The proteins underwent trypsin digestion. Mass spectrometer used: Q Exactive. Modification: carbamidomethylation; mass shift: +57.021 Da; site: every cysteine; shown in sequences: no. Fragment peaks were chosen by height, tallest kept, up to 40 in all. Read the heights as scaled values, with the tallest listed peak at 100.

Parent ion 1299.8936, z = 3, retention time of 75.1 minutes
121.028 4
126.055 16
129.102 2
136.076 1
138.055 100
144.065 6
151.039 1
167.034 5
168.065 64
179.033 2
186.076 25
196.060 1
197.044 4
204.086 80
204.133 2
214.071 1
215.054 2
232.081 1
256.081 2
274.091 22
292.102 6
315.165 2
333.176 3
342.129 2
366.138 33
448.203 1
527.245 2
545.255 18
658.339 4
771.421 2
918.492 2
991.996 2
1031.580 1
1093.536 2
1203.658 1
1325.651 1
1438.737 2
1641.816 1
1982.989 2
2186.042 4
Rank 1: MDYKGN[Glycan:HexNAc4Hex5NeuAc1]ATALFLLPDEGK isolated at M+1 (probable)
Formula: C162H258N26O81S
Explained intensity: 89%
Measured neutral mass: 3896.659 Da (M+1 peak)
Fragment matches:
| m/z | ion |
|---|---|
| 129.102 | y1-18 |
| 136.076 | Y immonium |
| 138.055 | HexNAc fragment oxonium |
| 144.065 | HexNAc fragment oxonium |
| 168.065 | HexNAc-2H2O oxonium |
| 186.076 | HexNAc-H2O oxonium |
| 204.086 | HexNAc oxonium |
| 204.133 | y2 |
| 274.091 | NeuAc-H2O oxonium |
| 292.102 | NeuAc oxonium |
| 315.165 | y3-18 |
| 333.176 | y3 |
| 342.129 | internal-PDE |
| 366.138 | HexHexNAc oxonium |
| 448.203 | y4 |
| 527.245 | y5-18 |
| 545.255 | y5 |
| 658.339 | y6 |
| 771.421 | y7 |
| 918.492 | y8 |
| 991.996 | Y0^2 |
| 1031.580 | y9 |
| 1093.536 | Y1^2 |
| 1203.658 | y11 |
| 1325.651 | b12 |
| 1438.737 | b13 |
| 1982.989 | Y0 |